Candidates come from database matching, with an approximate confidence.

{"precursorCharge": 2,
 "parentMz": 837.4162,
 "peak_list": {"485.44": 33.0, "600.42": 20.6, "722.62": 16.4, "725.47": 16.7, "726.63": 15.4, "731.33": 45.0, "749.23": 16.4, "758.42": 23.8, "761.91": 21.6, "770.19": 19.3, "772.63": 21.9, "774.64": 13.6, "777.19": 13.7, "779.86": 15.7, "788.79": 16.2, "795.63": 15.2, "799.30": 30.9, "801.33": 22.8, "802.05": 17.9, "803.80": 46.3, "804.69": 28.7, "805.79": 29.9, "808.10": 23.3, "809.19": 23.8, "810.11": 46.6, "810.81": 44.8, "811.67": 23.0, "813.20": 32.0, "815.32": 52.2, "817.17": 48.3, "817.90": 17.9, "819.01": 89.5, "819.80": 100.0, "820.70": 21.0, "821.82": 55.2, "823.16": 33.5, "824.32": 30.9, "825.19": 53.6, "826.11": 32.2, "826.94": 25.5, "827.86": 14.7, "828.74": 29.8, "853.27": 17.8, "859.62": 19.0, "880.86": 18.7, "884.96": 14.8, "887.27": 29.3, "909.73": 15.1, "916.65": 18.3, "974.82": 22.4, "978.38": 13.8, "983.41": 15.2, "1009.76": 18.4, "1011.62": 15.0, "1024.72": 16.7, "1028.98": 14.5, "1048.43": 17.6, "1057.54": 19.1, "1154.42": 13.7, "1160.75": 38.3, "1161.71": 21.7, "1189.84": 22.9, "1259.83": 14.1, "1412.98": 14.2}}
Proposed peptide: ITTVVDEGSATDPGSPK
Conf.: probable
Share of listed intensity explained: 17%; Cleavages seen: 7 of 16; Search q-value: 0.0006; From protein: C2 domain-containing protein (SELMODRAFT_440026, D8R9I5)
Annotation:
- y5, 485.44
- y6, 600.42
- b7, 758.42
- y8, 772.63
- b8, 815.32
- p-H2O^2, 828.74
- y9, 859.62
- y10, 916.65
- y12, 1160.75
- y12 iso1, 1161.71
- y13, 1259.83

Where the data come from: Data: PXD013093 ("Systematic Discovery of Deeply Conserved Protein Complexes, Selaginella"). Sample species: Selaginella moellendorffii. Cleavage enzyme: trypsin. These spectra were measured on Orbitrap Fusion Lumos. Fragment masses are of low resolution, good to about 0.5 m/z.